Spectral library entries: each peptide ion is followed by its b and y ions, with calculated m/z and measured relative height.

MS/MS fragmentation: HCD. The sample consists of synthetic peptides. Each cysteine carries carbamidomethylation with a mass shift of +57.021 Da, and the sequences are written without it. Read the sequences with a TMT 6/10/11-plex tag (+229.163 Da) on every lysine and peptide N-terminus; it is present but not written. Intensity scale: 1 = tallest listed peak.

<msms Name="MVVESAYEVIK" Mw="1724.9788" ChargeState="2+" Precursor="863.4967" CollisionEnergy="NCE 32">
<mz_values>361.211 376.276 460.279 489.360 559.348 588.428 688.390 717.471 775.422 846.459 880.534 951.571 1009.523 1038.603 1138.565 1167.646 1237.634 1266.714 1350.718 1365.783</mz_values>
<intensity_values>0.790 1.000 0.870 0.550 0.570 0.400 0.600 0.280 0.320 0.440 0.360 0.210 0.250 0.420 0.490 0.380 0.370 0.410 0.200 0.230</intensity_values>
<ann>"b_1" "y_1" "b_2" "y_2" "b_3" "y_3" "b_4" "y_4" "b_5" "b_6" "y_5" "y_6" "b_7" "y_7" "b_8" "y_8" "b_9" "y_9" "b_10" "y_10"</ann>
</msms>

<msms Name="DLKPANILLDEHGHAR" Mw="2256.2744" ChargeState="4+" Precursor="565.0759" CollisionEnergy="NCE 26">
<mz_values>175.119 246.156 289.151 353.673 383.215 408.273 411.186 440.236 467.728 492.318 549.340 577.295 605.882 606.689 625.696 638.369 662.424 671.383 695.062 706.338 718.966 721.879 776.479 821.365 841.000 934.449 1047.533</mz_values>
<intensity_values>0.097 0.042 0.319 0.528 0.069 0.236 0.125 0.417 0.139 0.056 0.847 0.264 1.000 0.264 0.139 0.069 0.653 0.111 0.139 0.097 0.153 0.042 0.944 0.306 0.403 0.292 0.042</intensity_values>
<ann>"y_1" "y_2" "y_5^2+" "y_6^2+" "y_3" "b_3^2+" "y_7^2+" "y_4" "y_8^2+" "b_5^2+" "b_6^2+" "y_5" "b_7^2+" "b_12^3+" "b_13^3+" "y_15^3+" "b_8^2+" "b_14^3+" "b_15^3+" "y_6" "b_9^2+" "y_13^2+" "b_10^2+" "y_7" "b_11^2+" "y_8" "y_9"</ann>
</msms>

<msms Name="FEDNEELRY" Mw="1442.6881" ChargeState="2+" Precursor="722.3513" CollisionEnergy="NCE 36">
<mz_values>182.081 338.182 377.239 451.266 506.281 580.309 621.308 631.814 735.351 823.394 864.394 938.421 993.436 1067.464 1106.520</mz_values>
<intensity_values>0.150 0.120 0.220 0.580 0.230 0.200 0.830 0.090 0.490 0.870 0.800 0.210 1.000 0.240 0.250</intensity_values>
<ann>"y_1" "y_2" "b_1" "y_3" "b_2" "y_4" "b_3" "b_8^2+" "b_4" "y_6" "b_5" "y_7" "b_6" "y_8" "b_7"</ann>
</msms>

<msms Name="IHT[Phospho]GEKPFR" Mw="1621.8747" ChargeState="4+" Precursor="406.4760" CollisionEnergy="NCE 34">
<mz_values>175.119 210.124 240.660 322.187 331.167 343.254 388.753 419.240 453.274 480.313 481.785</mz_values>
<intensity_values>0.350 0.070 0.310 0.060 0.020 0.960 0.430 0.370 0.200 0.270 1.000</intensity_values>
<ann>"y_1" "y_3^2+" "b_2^2+" "y_2" "b_3^2+" "b_1" "y_4^2+" "y_3" "y_5^2+" "b_2" "y_6^2+"</ann>
</msms>

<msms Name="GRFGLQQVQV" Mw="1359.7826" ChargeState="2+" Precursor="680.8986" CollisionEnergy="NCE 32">
<mz_values>246.145 444.766 508.796 558.330 622.359 888.525 1016.584 1115.652</mz_values>
<intensity_values>0.125 0.125 0.500 0.562 1.000 0.062 0.125 0.125</intensity_values>
<ann>"y_2" "b_6^2+" "b_7^2+" "b_8^2+" "b_9^2+" "b_6" "b_7" "b_8"</ann>
</msms>